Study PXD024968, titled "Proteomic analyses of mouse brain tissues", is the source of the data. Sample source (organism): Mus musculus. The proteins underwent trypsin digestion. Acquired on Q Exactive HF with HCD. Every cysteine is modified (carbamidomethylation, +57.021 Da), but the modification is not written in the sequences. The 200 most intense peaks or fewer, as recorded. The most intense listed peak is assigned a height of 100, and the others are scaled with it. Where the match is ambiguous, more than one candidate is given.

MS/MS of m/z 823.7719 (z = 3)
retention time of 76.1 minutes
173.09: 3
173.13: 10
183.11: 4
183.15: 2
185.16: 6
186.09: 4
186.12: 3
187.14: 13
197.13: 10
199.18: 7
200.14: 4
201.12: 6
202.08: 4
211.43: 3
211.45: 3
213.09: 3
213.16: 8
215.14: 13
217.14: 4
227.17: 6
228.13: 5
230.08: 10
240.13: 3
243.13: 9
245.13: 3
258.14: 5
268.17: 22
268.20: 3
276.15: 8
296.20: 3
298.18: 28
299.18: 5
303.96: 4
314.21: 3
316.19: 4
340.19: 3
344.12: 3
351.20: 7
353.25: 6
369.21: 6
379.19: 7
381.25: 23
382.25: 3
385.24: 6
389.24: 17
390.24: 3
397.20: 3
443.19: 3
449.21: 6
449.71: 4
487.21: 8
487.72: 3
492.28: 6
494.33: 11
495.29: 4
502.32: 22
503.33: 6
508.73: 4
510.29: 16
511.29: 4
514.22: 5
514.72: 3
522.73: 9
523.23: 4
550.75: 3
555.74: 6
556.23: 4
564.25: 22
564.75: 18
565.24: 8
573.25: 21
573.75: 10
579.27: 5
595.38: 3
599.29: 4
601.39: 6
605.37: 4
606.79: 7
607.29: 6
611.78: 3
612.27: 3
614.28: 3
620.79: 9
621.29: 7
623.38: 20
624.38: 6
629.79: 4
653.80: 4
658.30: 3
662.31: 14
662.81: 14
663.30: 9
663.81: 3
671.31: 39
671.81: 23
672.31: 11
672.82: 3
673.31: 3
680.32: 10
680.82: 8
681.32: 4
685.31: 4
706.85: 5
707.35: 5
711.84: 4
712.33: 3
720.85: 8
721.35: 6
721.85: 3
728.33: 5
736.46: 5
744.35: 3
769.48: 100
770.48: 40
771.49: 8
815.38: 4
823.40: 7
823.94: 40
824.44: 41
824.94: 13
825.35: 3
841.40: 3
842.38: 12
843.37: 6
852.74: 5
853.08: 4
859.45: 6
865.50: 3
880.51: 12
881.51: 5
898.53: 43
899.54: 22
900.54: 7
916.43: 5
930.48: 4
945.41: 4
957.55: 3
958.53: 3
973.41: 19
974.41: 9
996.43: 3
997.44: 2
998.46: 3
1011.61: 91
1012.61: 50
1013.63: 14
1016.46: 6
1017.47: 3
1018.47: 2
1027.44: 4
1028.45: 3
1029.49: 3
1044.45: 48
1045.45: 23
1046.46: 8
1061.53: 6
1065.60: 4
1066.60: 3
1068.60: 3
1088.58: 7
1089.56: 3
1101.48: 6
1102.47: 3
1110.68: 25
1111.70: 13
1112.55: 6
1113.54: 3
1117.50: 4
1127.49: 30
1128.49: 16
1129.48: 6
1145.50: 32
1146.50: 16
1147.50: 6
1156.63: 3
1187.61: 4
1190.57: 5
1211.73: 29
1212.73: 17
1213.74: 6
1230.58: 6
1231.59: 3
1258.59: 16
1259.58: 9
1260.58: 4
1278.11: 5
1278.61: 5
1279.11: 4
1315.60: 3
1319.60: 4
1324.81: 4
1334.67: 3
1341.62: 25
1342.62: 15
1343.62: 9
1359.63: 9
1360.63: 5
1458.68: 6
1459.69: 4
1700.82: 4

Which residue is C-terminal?
Lysine (K).

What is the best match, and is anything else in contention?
{"NDGGVRENMATLTVLEPAVIIEK": "confident"}

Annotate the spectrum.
{"173.09": "int. AT", "173.13": "int. TV-CO", "183.11": "int. TV-H2O", "185.16": "int. VL-CO", "187.14": "int. TL-CO", "197.13": "int. TL-H2O", "199.18": "int. II-CO", "201.12": "int. TV", "202.08": "a2+", "213.16": "int. VL", "215.14": "int. TL", "227.17": "int. II", "230.08": "b2+", "243.13": "int. LE", "258.14": "y2-H2O+", "268.17": "int. PAV", "276.15": "y2+", "296.20": "int. LTV-H2O", "298.18": "int. TLT-H2O", "299.18": "int. TLT-H2O M+1", "314.21": "int. LTV", "316.19": "int. TLT", "340.19": "int. LEP", "344.12": "b4+", "381.25": "int. PAVI", "382.25": "int. PAVI M+1", "385.24": "y7++", "389.24": "y3+", "390.24": "y3+ M+1", "443.19": "b5+", "487.21": "b9++", "494.33": "int. PAVII", "502.32": "y4+", "503.33": "y4+ M+1", "514.22": "b10-NH3++", "514.72": "b10-NH3++ M+1", "522.73": "b10++", "523.23": "b10++ M+1", "564.25": "b11-H2O++", "564.75": "b11-H2O++ M+1", "565.24": "b11-H2O++ M+2", "573.25": "b11++", "573.75": "b11++ M+1", "599.29": "b6+", "601.39": "y5+", "620.79": "b12-H2O++", "621.29": "b12-H2O++ M+1", "623.38": "int. PAVIIE", "624.38": "int. PAVIIE M+1", "629.79": "b12++", "671.31": "b13-H2O++", "671.81": "b13-H2O++ M+1", "672.31": "b13-H2O++ M+2", "672.82": "b13-H2O++ M+3", "680.32": "b13++", "680.82": "b13++ M+1", "681.32": "b13++ M+2", "720.85": "b14-H2O++", "721.35": "b14-H2O++ M+1", "721.85": "b14-H2O++ M+2", "728.33": "b7+", "769.48": "y7+", "770.48": "y7+ M+1", "771.49": "y7+ M+2", "842.38": "b8+", "843.37": "b8+ M+1", "880.51": "y8-H2O+", "881.51": "y8-H2O+ M+1", "898.53": "y8+", "899.54": "y8+ M+1", "900.54": "y8+ M+2", "945.41": "a9+", "973.41": "b9+", "974.41": "b9+ M+1", "1011.61": "y9+", "1012.61": "y9+ M+1", "1016.46": "a10+", "1044.45": "b10+", "1045.45": "b10+ M+1", "1046.46": "b10+ M+2", "1088.58": "b21-H2O++", "1110.68": "y10+", "1117.50": "a11+", "1127.49": "b11-H2O+", "1128.49": "b11-H2O+ M+1", "1145.50": "b11+", "1146.50": "b11+ M+1", "1147.50": "b11+ M+2", "1211.73": "y11+", "1212.73": "y11+ M+1", "1213.74": "y11+ M+2", "1230.58": "a12+", "1231.59": "a12+ M+1", "1258.59": "b12+", "1324.81": "y12+", "1341.62": "b13-H2O+", "1342.62": "b13-H2O+ M+1", "1343.62": "b13-H2O+ M+2", "1359.63": "b13+", "1360.63": "b13+ M+1", "1458.68": "b14+", "1459.69": "b14+ M+1", "1700.82": "b16+"}